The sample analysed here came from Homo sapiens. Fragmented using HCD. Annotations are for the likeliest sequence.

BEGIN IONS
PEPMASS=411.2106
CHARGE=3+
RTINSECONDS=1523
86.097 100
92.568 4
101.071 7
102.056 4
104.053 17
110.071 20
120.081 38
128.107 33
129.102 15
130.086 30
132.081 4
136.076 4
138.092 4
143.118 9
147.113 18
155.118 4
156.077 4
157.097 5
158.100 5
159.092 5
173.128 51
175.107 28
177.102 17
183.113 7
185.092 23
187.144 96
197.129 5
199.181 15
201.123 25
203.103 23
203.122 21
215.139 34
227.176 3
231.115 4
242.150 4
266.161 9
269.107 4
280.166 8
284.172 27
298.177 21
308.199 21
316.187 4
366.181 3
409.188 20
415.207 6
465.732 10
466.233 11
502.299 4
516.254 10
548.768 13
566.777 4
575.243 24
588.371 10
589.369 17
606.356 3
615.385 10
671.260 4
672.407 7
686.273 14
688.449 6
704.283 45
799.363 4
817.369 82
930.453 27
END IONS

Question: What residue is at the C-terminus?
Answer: Lysine, K.

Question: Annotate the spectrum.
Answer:
m/z 147.11: y1 +K
m/z 284.17: y2 +H
m/z 575.24: y4 +C[Carbamidomethyl]M
m/z 704.28: y5 +E
m/z 817.37: y6 +L
m/z 409.19: y6^2
m/z 930.45: y7 +L
m/z 465.73: y7^2
m/z 516.25: y8^2 +T
m/z 566.78: y9^2 +T
m/z 201.12: b2 +VT
m/z 129.10: y1-18
m/z 130.09: y1-17
m/z 266.16: y2-18
m/z 686.27: y5-18
m/z 799.36: y6-18
m/z 183.11: b2-18
m/z 173.13: a2
m/z 175.11: int TT-28
m/z 185.09: int TT-18
m/z 187.14: int TL-28
m/z 197.13: int TL-18
m/z 199.18: int LL-28
m/z 203.10: int TT
m/z 215.14: int TL
m/z 227.18: int LL
m/z 269.11: int MH
m/z 298.18: int TTL-18
m/z 316.19: int TTL
m/z 86.10: immonium L/I
m/z 102.06: immonium E
m/z 104.05: immonium M
m/z 110.07: immonium H
m/z 466.23: y7^2 iso1

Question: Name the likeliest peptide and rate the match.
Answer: VTTLLEC[Carbamidomethyl]MHK [firm, 99%]

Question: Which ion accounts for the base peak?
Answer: The ion at m/z 86.097 is immonium L/I, corresponding to the immonium ion of leucine or isoleucine.

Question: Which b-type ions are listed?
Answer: b2.